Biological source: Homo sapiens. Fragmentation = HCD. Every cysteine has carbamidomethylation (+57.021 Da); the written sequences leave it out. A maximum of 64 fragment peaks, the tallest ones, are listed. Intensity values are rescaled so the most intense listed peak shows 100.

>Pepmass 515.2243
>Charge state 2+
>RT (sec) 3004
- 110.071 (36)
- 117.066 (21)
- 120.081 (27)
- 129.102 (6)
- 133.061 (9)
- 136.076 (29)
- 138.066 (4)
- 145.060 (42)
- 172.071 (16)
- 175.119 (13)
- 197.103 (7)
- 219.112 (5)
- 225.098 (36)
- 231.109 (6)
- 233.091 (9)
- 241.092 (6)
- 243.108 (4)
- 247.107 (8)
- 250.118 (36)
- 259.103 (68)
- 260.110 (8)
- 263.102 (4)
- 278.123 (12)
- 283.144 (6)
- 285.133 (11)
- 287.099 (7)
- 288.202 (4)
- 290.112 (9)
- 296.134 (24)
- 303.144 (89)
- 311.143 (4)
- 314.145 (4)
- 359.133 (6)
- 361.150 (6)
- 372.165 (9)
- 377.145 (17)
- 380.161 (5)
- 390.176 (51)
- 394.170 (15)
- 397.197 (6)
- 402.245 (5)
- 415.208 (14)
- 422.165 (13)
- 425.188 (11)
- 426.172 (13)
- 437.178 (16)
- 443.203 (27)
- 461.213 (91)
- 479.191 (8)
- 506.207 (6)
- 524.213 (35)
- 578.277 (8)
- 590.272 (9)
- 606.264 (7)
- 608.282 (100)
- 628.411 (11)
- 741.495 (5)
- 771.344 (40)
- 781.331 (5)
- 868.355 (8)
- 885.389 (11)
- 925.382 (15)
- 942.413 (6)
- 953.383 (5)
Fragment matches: 303.144 y2 | 390.176 y3 | 461.213 y4 | 231.109 y4++ | 608.282 y5 | 771.344 y6 | 885.389 y7 | 942.413 y8 | 145.060 b2 | 259.103 b3 | 422.165 b4 | 285.133 y2-H2O | 372.165 y3-H2O | 443.203 y4-H2O | 590.272 y5-H2O | 868.355 y7-NH3 | 925.382 y8-NH3 | 241.092 b3-H2O | 117.066 a2 | 394.170 a4 | 172.071 GN internal | 197.103 SH-CO internal | 219.112 FA internal | 225.098 SH internal | 278.123 ASH-H2O internal | 296.134 ASH internal | 110.071 imm H | 120.081 imm F | 136.076 imm Y
Putative peptide: SGNYFASHF - high
Monoisotopic mass: 1028.4352 Da
Mass error: -1.1 ppm
Explained intensity: 72%
Backbone bonds with an ion: 7 of 8
Taxon: Homo sapiens
Order not fixed by the main ion series: H8-F9